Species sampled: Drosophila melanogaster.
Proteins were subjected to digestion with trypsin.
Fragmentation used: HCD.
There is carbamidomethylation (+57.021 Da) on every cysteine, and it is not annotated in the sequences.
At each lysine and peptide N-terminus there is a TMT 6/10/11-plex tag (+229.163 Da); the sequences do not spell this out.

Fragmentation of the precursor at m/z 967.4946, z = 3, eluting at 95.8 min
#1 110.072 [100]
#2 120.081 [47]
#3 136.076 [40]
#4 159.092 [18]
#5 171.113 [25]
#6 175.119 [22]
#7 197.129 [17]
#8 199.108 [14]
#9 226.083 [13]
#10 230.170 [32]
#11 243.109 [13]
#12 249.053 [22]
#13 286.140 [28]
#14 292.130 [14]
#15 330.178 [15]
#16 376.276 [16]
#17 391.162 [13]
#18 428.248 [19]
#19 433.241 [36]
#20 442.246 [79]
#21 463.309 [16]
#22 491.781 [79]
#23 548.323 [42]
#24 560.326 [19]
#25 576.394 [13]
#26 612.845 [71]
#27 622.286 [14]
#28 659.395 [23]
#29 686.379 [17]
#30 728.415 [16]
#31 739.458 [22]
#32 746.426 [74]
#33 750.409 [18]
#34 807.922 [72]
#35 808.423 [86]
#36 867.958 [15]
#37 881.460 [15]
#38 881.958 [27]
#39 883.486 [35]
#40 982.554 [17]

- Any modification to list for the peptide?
  No.

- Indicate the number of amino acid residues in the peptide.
  24 amino acid residues.

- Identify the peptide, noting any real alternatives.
  SAATVSHVLEFQDFLFLGSPTNQY, 0.99

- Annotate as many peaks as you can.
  {"Imm-H": 110.072, "b13 2+ isotope": 808.423, "b8 2+": 491.781, "b7 2+": 442.246, "b6": 746.426, "b13 2+": 807.922, "b10 2+": 612.845, "Imm-F": 120.081, "b9 2+": 548.323, "Imm-Y": 136.076, "b7-H2O 2+": 433.241, "b7": 883.486, "tag ion": 230.170, "int. SPT": 286.140, "b14 2+ isotope": 881.958, "int. LG": 171.113, "b5": 659.395, "b4": 560.326, "b12 2+": 750.409, "b8": 982.554, "b11 2+": 686.379, "b6-H2O": 728.415, "b14 2+": 881.460, "y2-H2O": 292.130, "y5": 622.286, "int. PT": 199.108, "int. NQ": 243.109, "int. FQD": 391.162}

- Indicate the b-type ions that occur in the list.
  b4, b5, b6, b7, b8, b9, b10, b11, b12, b13 and b14.

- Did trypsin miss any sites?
  Missed sites: 0.

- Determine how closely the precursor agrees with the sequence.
  theoretical_mz=967.4938; error=+0.8 ppm.